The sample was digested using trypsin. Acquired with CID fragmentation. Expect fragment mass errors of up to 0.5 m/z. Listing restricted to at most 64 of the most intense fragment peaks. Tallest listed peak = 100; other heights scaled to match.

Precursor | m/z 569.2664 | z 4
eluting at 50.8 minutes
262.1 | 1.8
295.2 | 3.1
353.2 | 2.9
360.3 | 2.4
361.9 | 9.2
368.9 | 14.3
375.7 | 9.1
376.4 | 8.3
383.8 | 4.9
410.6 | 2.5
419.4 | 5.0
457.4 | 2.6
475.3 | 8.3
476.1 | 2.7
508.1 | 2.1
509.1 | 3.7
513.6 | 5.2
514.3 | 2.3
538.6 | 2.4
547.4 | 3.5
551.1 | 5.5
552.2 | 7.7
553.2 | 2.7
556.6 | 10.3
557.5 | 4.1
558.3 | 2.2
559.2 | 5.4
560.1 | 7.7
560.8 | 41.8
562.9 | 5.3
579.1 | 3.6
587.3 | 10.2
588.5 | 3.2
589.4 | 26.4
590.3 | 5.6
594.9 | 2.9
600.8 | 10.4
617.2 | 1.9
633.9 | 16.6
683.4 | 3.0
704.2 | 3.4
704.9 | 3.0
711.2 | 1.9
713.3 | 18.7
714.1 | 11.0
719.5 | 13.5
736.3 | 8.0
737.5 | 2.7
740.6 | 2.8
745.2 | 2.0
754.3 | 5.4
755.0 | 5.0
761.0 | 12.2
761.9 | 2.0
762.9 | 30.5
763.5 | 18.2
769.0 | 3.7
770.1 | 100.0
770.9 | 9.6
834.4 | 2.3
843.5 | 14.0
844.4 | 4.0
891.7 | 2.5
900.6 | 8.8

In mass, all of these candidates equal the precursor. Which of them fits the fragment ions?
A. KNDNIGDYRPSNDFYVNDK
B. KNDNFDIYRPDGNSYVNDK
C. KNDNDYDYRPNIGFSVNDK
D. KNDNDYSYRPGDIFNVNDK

KNDNDYSYRPGDIFNVNDK (D). b and y ions matched in the spectrum: 11 for A, 11 for B, 16 for C and 24 for D.

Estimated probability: 99%
Labelled peaks: 368.9 y_6^2, 375.7 b_6^2, 475.3 y_4, 587.3 b_5, 589.4 y_5, 590.3 y_5 iso1, 600.8 b_15^3, 633.9 b_16^3 or y_16-18^3, 713.3 b_12^2, 719.5 y_12^2, 736.3 y_6, 761.0 b_13-18^2, 762.9 y_13^2, 770.1 b_13^2, 843.5 b_14^2, 900.6 b_15^2